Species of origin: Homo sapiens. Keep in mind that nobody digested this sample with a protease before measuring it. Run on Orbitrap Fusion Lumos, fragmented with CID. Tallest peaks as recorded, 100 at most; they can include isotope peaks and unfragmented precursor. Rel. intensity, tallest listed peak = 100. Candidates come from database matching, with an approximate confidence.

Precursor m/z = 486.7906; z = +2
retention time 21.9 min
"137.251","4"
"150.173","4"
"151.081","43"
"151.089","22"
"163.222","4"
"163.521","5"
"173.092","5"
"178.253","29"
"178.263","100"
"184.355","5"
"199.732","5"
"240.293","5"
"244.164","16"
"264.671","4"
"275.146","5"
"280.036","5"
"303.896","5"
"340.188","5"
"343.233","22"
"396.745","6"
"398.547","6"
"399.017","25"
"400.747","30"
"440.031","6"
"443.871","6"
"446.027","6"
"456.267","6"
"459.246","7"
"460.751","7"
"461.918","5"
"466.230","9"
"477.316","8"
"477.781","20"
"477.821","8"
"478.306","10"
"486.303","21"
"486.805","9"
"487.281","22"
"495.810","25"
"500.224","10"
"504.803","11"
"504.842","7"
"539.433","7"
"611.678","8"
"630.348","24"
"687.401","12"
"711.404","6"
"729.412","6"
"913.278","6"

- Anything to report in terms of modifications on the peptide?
  No modification to report.

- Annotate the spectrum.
    244.164 y2
  343.233 y3
  687.401 y6
  400.747 y7(2+)
  173.092 b2
  630.348 b6
  729.412 b7
  711.404 b7-H2O
  477.781 p-H2O(2+)

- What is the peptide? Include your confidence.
  #1 ATLTKDVPK: 99%

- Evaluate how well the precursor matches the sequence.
  Theoretical m/z 486.7898; mass error +1.5 ppm.